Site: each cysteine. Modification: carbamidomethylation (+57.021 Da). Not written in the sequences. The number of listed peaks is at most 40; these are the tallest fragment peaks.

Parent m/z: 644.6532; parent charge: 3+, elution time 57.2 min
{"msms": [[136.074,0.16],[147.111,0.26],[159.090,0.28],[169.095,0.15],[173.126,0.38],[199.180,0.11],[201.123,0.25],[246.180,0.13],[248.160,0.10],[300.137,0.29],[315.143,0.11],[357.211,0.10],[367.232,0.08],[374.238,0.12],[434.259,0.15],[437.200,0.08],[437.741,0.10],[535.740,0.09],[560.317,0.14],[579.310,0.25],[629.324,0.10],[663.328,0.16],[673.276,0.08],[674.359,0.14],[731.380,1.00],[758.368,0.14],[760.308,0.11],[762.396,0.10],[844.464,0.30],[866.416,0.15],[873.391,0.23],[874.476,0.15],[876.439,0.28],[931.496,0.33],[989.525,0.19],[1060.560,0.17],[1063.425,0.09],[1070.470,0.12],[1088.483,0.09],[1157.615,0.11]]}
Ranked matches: {"LSNKADEDQSLGNWQVK": 0.99}
PTMs: none; Mass error: -0.4 ppm; Share of listed intensity explained: 61%; Backbone bonds with an ion: 12 of 16; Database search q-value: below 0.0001; Protein match: Lamin A (LMNA, A0A671W445); Protein positions: 480-496; Protein's organism: Sparus aurata; Precursor neutral mass: 1930.938 Da; Residues the ladder does not order: L1-S2, N3-D6
Identified fragments: 147.111 is y1; 159.090 is imm(W); 173.126 is a2; 201.123 is b2; 246.180 is y2; 315.143 is internal WQ; 357.211 is y3-NH3; 374.238 is y3; 437.200 is b8++; 535.740 is b10-H2O++; 560.317 is y4; 629.324 is b6; 674.359 is y5; 731.380 is y6; 758.368 is b7; 844.464 is y7; 866.416 is y15++; 873.391 is b8; 931.496 is y8; 1070.470 is b10-H2O; 1088.483 is b10

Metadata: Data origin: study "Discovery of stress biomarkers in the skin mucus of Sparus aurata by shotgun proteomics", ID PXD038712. The sample was obtained from Sparus aurata. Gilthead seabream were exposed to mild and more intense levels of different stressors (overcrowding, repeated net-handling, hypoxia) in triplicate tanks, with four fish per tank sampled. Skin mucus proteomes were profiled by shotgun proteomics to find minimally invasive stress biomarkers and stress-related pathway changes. Enzyme used for proteolysis: trypsin. Tandem mass spectra were obtained on Q Exactive.